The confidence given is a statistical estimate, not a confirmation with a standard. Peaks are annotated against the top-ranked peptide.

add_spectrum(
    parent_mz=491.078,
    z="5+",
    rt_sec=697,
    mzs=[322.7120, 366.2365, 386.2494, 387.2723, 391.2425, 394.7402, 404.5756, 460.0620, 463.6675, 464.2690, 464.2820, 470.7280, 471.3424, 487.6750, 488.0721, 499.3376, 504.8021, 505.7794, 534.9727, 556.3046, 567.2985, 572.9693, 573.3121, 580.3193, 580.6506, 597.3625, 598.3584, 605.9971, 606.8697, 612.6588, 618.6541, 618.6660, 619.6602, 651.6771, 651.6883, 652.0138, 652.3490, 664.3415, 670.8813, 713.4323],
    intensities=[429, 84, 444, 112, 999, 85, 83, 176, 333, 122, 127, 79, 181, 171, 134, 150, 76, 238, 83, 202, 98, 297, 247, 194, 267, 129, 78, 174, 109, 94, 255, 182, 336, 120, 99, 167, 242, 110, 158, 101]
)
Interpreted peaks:
ion	m/z
b3	386.2494
y6(2+)	391.2425
b11(3+)	404.5756
a4	471.3424
p-17(5+)	487.6750
b4	499.3376
b9-17(2+)	504.8021
y8(2+)	505.7794
y9(2+)	556.3046
y15(3+)	580.3193
y15(3+) M+1	580.6506
b11-18(2+)	597.3625
y16(3+)	618.6541
y17(3+)	651.6771
y17(3+) M+1	652.0138
y17(3+) M+2	652.3490
y11(2+)	664.3415
b12(2+)	670.8813
b6	713.4323
Candidate sequences:
- TRKIVDGRVVSETNDTRVLRH	90%
PTMs: none
Chemical formula: C102H179N37O33
Explained intensity: 55%
Backbone bonds with an ion: 9 of 20
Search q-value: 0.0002
Source protein: Keratin, type I cytoskeletal 18 (Krt18, P05784)
Species: Mus musculus
Residues whose order the peaks leave open: T1-K3, G7-V10, N14-D15, T16-H21

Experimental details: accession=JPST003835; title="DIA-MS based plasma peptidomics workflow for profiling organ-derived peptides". Sample: Mus musculus. Experimental condition: material: pancreas; extract: endogenous peptide extract. These peptides were analyzed without prior protease digestion. Measured on timsTOF HT.